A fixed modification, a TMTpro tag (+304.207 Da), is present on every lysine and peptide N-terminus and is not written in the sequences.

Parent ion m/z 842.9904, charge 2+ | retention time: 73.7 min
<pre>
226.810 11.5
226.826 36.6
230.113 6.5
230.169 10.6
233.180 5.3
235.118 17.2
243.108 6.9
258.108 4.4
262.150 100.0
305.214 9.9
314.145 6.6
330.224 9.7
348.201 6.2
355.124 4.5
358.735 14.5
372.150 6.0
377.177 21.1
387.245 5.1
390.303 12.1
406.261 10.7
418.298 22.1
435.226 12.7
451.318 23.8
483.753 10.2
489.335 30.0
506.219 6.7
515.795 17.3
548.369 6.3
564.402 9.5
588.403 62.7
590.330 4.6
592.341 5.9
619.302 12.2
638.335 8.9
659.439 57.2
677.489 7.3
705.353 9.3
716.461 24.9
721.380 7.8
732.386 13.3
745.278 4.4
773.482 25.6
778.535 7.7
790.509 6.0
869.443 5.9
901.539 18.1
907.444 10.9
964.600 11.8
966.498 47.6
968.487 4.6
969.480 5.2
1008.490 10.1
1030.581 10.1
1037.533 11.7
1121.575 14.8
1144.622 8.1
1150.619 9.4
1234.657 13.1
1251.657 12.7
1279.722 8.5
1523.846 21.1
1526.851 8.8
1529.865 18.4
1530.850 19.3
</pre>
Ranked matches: {"TWEGETLLK": "90%"}
Modified residues: only the fixed ones | Chemical formula: C65[13C]14H127N13[15N]4O22 | Calculated mass: 1683.9693 Da | Precursor mass error: -1.8 ppm | Matched intensity: 16% | Backbone bonds with an ion: 7 of 8 | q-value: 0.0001 | From protein: Probable ATP-binding protein YbiT (Bd3637, Q6MHB3) | Protein positions: 350-358 | Species: Bdellovibrio bacteriovorus | Order not fixed by the main ion series: G4-E5
What each peak is: [(451.32, "y1"), (564.40, "y2"), (677.49, "y3"), (778.54, "y4"), (964.60, "y6"), (1279.72, "y8"), (406.26, "b1"), (592.34, "b2"), (721.38, "b3"), (907.44, "b5"), (1008.49, "b6"), (1121.58, "b7"), (1234.66, "b8"), (305.21, "intact tag")]

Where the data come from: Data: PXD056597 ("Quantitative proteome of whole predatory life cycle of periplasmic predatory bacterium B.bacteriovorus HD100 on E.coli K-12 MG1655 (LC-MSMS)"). Organism(s): Bdellovibrio bacteriovorus HD100. Recorded for this sample: strain: HD100 and K-12 MG1655; material: cell pellet; genotype: wild type; medium: Ca/HEPES buffer. The protein sample was treated with trypsin for digestion. MS/MS acquired on Orbitrap Fusion Lumos.